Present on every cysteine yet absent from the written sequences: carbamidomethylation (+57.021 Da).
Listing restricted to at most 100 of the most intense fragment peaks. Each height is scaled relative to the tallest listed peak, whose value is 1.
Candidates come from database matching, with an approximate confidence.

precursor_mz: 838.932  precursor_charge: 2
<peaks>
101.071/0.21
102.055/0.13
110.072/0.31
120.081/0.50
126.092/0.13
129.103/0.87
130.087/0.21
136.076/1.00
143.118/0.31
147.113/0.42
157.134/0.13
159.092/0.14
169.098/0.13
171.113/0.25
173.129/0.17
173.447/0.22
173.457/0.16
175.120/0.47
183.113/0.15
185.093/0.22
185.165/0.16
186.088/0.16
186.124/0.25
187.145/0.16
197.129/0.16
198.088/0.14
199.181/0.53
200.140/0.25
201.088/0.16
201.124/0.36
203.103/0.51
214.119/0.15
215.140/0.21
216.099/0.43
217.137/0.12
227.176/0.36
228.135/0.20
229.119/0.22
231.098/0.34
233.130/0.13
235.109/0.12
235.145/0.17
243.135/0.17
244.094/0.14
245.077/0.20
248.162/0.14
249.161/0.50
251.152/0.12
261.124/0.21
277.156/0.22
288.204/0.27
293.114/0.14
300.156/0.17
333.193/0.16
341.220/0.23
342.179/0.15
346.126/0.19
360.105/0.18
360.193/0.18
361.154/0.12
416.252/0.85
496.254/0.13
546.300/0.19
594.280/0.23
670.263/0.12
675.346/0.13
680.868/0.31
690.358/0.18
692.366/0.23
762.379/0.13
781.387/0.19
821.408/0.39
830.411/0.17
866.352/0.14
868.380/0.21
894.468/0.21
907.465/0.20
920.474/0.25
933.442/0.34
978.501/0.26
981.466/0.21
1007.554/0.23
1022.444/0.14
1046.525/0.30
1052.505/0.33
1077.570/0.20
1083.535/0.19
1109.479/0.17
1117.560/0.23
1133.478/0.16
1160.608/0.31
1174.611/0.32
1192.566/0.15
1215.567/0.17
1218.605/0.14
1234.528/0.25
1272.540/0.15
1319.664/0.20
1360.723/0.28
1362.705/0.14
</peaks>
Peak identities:
147.113	y1 +K
546.300	y5
907.465	y8 +FVD
978.501	y9 +A
1077.570	y10 +V
1360.723	y13 +PSV
680.868	y13^2
216.099	b2 +NT
129.103	y1-H2O
130.087	y1-NH3
198.088	b2-H2O
102.055	immonium E
120.081	immonium F
Suggested sequence: NTTPSVVAFVDGGERK
Estimated confidence: 90%
Molecular formula: C72H117N21O25 | Calculated monoisotopic mass: 1675.8529 Da | Bond coverage: 7 of 15 | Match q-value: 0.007 | Observed mass: 1675.849 Da
Likely also present: GLNSSYAIEQDYTGR/2 at m/z 837.39, with b2 171.113, y1 175.120, y4 496.254, y7 868.380, y8 981.466, y9 1052.505, y10 1215.567

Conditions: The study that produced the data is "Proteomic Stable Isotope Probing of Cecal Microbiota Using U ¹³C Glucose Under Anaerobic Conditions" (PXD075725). Proteins were digested with trypsin. Run on Orbitrap Fusion Lumos, fragmented with HCD.